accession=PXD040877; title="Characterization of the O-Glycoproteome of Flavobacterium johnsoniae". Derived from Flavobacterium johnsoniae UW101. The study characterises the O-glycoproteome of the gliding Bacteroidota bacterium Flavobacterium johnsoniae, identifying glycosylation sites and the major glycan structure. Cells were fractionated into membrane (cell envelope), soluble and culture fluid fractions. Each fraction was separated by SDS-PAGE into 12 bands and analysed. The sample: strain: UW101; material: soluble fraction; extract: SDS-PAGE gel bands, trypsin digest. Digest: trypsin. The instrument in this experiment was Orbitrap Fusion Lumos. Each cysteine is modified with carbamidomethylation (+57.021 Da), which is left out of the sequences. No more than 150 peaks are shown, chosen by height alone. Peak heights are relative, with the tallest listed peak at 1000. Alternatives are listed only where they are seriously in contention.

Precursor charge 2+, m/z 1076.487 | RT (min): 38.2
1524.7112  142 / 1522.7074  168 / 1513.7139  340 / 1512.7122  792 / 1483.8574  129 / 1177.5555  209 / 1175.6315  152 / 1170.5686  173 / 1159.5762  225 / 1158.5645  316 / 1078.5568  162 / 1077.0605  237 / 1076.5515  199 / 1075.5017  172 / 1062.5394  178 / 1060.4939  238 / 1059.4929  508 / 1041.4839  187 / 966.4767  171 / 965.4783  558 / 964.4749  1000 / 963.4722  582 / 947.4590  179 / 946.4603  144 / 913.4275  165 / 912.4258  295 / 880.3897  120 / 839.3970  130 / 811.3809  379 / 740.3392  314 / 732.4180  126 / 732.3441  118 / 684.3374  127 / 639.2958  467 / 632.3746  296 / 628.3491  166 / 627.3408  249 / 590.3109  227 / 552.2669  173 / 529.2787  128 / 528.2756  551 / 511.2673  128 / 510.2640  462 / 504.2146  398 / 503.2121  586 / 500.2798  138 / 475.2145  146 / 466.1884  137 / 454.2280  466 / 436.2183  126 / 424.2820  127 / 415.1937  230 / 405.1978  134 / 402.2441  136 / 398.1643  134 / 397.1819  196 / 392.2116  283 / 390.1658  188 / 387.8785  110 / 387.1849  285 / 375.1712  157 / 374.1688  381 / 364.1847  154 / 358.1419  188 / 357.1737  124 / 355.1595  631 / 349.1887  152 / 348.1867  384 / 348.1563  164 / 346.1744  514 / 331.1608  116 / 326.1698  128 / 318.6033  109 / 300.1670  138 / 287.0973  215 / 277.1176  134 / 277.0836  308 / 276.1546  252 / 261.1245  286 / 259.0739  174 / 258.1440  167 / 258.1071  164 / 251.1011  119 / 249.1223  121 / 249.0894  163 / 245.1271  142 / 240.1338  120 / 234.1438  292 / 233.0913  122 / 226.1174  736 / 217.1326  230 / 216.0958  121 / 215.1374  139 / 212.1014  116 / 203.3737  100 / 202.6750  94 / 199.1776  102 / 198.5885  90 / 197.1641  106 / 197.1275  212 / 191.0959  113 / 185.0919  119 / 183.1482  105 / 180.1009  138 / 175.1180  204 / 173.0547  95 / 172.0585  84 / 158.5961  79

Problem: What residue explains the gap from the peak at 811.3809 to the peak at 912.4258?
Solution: The difference is 101.0449, which corresponds to threonine (T), residue mass 101.0477.

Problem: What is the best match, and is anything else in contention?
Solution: {"YSIM(ox)EPQEVFTATSFEEK": "confident, 99%"}

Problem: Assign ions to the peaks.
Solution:
276.1546: y2
405.1978: y3
552.2669: y4
639.2958: y5
740.3392: y6
811.3809: y7
912.4258: y8
1059.4929: y9
1158.5645: y10
1512.7122: y13
251.1011: b2
364.1847: b3
258.1440: y2-H2O
387.1849: y3-H2O
1041.4839: y9-H2O
233.0913: b2-H2O
346.1744: b3-H2O
348.1563: internal-SIM(ox)
355.1595: internal-EPQ
357.1737: internal-QEV
390.1658: internal-IM(ox)E
454.2280: internal-PQEV
913.4275: y8+i
1060.4939: y9+i
1159.5762: y10+i
1513.7139: y13+i

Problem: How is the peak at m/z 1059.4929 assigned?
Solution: Peak at m/z 1059.4929, assigned y9: the last 9 residues (FTATSFEEK), charge 1+.

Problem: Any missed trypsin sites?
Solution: None.

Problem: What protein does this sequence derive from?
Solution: Chalcone/stilbene polyketide synthase family protein (Fjoh_3808, A5FDA2), residues 54 to 71.